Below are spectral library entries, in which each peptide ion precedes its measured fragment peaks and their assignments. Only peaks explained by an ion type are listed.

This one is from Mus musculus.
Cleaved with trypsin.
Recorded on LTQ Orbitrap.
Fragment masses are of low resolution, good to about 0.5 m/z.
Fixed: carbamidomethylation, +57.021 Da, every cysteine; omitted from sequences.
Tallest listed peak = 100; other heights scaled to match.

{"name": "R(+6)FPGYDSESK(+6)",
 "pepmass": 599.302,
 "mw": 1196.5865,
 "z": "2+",
 "mz": [222.18, 240.31, 293.23, 310.06, 456.25, 571.05, 590.04, 725.28, 742.30, 743.18, 888.29, 940.28, 941.55, 958.40, 959.34, 1027.26, 1035.38, 1045.54],
 "intensity": [8, 23, 6, 5, 50, 4, 68, 5, 100, 5, 11, 5, 5, 100, 5, 9, 7, 22],
 "assignment": ["y2-H2O", "y2", "b2-NH3", "b2", "y4", "y5", "p-H2O^2", "b6-NH3", "b6", "b6 13C", "y8", "b8-H2O", "b8-NH3", "b8", "b8 13C", "b9-H2O", "y9", "b9"]}
Estimated confidence: confident, 99%

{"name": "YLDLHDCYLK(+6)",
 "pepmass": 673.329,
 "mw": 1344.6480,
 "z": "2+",
 "mz": [392.13, 393.16, 421.37, 478.13, 589.30, 591.87, 642.37, 664.19, 704.45, 757.46, 841.43, 842.35, 1069.60, 1070.49, 1080.59, 1193.59, 1194.61],
 "intensity": [55, 20, 32, 75, 67, 22, 34, 90, 30, 61, 85, 28, 100, 48, 27, 65, 57],
 "assignment": ["b3", "b3 13C", "y6^2", "y7^2", "y4", "y9^2", "b5", "p-H2O^2", "y5", "b6", "y6", "y6 13C", "y8", "y8 13C", "b8", "b9", "b9 13C"]}
Estimated confidence: confident, 99%